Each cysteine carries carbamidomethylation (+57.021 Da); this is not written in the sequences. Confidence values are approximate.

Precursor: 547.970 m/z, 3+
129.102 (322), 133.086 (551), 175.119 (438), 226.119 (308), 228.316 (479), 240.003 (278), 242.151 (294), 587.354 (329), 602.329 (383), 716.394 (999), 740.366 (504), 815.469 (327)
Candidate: AGKPFTPQVEALLDR (0.90)
PTMs: none; Molecular formula: C74H120N20O22; Calculated monoisotopic mass: 1640.8886 Da; Explained intensity: 53%; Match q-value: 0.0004; Protein: NTF2 superfamily protein (CCNA_03898, A0A0H3ICS7); Residues the ladder does not order: A1-T6, P7-Q8, A11-D14
Fragment annotation: y1 (175.12) | internal-PQ (226.12) | y5 (587.35) | b6 (602.33) | y6 (716.39) | y7 (815.47)

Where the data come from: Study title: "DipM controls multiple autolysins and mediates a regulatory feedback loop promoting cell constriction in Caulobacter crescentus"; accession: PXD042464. The sample material stems from Caulobacter vibrioides. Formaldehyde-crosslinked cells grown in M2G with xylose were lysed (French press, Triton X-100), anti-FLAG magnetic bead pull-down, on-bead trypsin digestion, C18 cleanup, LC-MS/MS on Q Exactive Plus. Sample details: strain: NA1000 derivative; material: cells; extract: anti-FLAG co-immunoprecipitation after formaldehyde crosslinking. The digestion used trypsin. MS2 spectra: HCD, acquired on Q Exactive Plus.